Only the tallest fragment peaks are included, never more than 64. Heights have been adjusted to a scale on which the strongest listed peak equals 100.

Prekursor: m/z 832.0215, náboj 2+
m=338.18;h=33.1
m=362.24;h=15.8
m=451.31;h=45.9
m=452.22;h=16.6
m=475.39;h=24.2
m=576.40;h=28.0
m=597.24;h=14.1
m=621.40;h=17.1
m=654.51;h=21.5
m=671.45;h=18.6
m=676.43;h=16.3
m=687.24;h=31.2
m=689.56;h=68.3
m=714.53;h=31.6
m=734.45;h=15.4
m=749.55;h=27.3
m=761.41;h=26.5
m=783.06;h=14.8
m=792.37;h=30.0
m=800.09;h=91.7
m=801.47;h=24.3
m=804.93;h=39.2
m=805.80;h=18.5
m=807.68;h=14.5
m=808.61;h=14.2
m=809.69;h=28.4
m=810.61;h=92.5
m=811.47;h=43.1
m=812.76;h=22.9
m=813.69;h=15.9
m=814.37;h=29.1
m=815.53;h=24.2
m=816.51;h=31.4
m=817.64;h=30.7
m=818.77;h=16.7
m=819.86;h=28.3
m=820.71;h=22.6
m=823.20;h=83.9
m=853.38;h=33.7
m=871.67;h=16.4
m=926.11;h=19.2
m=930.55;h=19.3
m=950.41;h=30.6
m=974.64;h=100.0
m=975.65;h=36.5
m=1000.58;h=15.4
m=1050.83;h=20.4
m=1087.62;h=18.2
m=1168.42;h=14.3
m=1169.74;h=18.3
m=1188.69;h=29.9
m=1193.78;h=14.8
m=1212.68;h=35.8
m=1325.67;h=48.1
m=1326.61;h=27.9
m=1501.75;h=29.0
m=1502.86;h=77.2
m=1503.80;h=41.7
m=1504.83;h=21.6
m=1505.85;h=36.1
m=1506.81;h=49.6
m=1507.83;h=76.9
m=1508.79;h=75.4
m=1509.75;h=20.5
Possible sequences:
  [TMTpro]-GLTLPGAGAGIK[TMTpro]: 99%
Modifications: a TMTpro tag on the N-terminus and a TMTpro tag on K12 | Precursor mass error: -2.5 ppm | Matched intensity: 27% | Bonds covered: 7 of 11 | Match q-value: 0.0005 | Protein: Sodium- and chloride-dependent taurine transporter (SLC6A6, P31641) | Organism: Homo sapiens
Fragment ions:
y8	974.64
precursor-H2O²⁺	823.20
b4	689.56
y1	451.31
y8 iso1	975.65
b11	1212.68
y10	1188.69
b3	576.40
y5	749.55
b2	475.39
b4-H2O	671.45
y9	1087.62
y3	621.40
y1 iso1	452.22
b1	362.24

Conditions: Taxonomy: Homo sapiens. Recorded for this sample: strain: HEK293T; material: cultured cells; extract: AHA-labelled newly synthesized proteins, streptavidin enrichment. Proteins were digested with trypsin. Data were collected with CID fragmentation on Orbitrap Fusion Lumos. MS2 resolution: low (0.5 m/z tolerance).